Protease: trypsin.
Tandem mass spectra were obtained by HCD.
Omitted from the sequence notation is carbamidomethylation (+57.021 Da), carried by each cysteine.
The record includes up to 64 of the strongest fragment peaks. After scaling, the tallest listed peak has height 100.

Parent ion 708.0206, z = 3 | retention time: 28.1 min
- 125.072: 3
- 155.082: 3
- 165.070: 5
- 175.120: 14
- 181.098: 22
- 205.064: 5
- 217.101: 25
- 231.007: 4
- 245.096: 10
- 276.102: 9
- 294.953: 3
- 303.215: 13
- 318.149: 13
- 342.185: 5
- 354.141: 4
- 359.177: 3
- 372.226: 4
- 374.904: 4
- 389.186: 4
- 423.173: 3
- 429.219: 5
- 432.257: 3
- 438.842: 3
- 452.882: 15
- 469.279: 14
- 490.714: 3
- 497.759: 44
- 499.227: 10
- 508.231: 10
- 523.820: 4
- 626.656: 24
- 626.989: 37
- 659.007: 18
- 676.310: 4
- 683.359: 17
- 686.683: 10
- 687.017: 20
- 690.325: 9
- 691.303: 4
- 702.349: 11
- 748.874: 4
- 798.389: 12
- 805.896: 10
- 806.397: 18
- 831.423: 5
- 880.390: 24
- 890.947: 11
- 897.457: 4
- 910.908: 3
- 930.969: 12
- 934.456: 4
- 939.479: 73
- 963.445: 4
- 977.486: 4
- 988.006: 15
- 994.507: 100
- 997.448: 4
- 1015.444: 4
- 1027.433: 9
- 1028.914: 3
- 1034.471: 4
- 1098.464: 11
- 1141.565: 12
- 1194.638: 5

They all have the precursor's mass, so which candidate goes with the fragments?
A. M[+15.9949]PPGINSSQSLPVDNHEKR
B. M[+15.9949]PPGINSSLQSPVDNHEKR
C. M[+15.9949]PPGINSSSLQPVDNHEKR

Chosen: A (M[+15.9949]PPGINSSQSLPVDNHEKR). The counts of b and y ions that match are 17 for A, 15 for B and 15 for C.

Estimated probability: 99%
Labelled peaks: 155.08 -> internal PG | 175.12 -> y1 | 181.10 -> b2-CH4SO | 217.10 -> a2 | 245.10 -> b2 | 303.22 -> y2 | 342.19 -> y5^2 | 432.26 -> y3 | 497.76 -> y8^2 | 626.66 -> y17^3 | 626.99 -> y17^3 M+1 | 659.01 -> y18^3 | 683.36 -> y5 | 686.68 -> p-CH4SO^3 | 687.02 -> p-CH4SO^3 M+1 | 702.35 -> p-NH3^3 | 748.87 -> y13^2 | 798.39 -> y6 | 805.90 -> y14^2 | 806.40 -> y14^2 M+1 | 890.95 -> y16^2 | 897.46 -> y7 | 930.97 -> y17-NH3^2 | 939.48 -> y17^2 | 977.49 -> y8-NH3 | 988.01 -> y18^2 | 994.51 -> y8 | 997.45 -> b10-H2O | 1015.44 -> b10 | 1194.64 -> y10
Probable second peptide in the scan: M[+15.9949]QFYSSTSPPQK (2+, m/z 708.83): 276.10 -> b2 | 372.23 -> y3 | 423.17 -> b3 | 469.28 -> y4 | 831.42 -> y8